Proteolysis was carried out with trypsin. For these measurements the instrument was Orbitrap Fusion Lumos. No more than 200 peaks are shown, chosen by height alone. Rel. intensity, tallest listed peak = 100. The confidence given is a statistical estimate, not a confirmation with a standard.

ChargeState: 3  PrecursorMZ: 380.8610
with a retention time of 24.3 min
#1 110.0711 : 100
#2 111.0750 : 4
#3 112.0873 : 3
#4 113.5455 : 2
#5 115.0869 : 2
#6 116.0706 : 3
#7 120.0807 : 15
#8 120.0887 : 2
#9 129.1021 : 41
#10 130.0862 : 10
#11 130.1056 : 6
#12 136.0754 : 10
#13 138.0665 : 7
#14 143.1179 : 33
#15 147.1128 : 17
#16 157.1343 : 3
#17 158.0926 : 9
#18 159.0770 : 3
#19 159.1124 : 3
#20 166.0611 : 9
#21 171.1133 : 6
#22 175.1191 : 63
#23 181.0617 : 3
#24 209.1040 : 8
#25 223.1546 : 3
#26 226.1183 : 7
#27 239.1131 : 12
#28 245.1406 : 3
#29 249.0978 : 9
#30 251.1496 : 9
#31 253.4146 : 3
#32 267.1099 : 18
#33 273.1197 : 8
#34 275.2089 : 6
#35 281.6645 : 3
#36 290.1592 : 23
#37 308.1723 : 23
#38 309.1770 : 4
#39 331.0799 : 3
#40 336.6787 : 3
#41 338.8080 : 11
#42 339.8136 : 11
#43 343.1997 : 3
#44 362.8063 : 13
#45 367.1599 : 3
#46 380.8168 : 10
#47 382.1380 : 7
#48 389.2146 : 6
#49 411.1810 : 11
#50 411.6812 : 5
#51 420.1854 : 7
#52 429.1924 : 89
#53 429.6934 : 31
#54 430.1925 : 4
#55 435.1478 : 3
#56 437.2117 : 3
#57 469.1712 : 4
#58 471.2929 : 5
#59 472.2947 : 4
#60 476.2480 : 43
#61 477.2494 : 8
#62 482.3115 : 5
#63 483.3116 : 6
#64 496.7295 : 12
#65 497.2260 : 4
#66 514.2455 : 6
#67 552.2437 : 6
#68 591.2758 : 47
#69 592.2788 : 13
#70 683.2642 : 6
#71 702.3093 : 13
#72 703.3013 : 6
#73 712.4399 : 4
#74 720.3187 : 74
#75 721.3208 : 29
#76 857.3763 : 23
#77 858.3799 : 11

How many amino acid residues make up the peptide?
Peptide length = 10 residues.

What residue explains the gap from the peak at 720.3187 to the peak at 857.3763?
The peaks are 137.0576 apart, matching histidine (H) with residue mass 137.0589.

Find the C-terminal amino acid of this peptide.
Arginine, R.

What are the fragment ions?
* 110.0711 = Imm-H
* 429.1924 = y7++
* 720.3187 = y6+
* 175.1191 = y1+
* 591.2758 = y5+
* 476.2480 = y4+
* 143.1179 = a2+
* 429.6934 = y7++ M+1
* 721.3208 = y6+ M+1
* 857.3763 = y7+
* 308.1723 = internal-GIH
* 267.1099 = internal-HE
* 702.3093 = y6-H2O+
* 592.2788 = y5+ M+1
* 239.1131 = internal-HE-CO
* 858.3799 = y7+ M+1
* 158.0926 = y1-NH3+
* 249.0978 = internal-HE-H2O
* 251.1496 = internal-IH
* 477.2494 = y4+ M+1
* 273.1197 = y2-NH3+
* 382.1380 = internal-HED
* 420.1854 = y7-H2O++
* 389.2146 = y3+
* 514.2455 = y9++
* 171.1133 = b2+
* 430.1925 = y7++ M+2
* 111.0750 = Imm-H M+1
* 309.1770 = internal-GIH M+1
* 469.1712 = internal-HEDS
* 112.0873 = Imm-R-NH3
* 223.1546 = internal-IH-CO

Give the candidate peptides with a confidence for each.
LGIHEDSVN[Deamidated]R (0.99)

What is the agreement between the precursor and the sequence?
Calculation gives m/z 380.8596, hence an error of +3.6 ppm.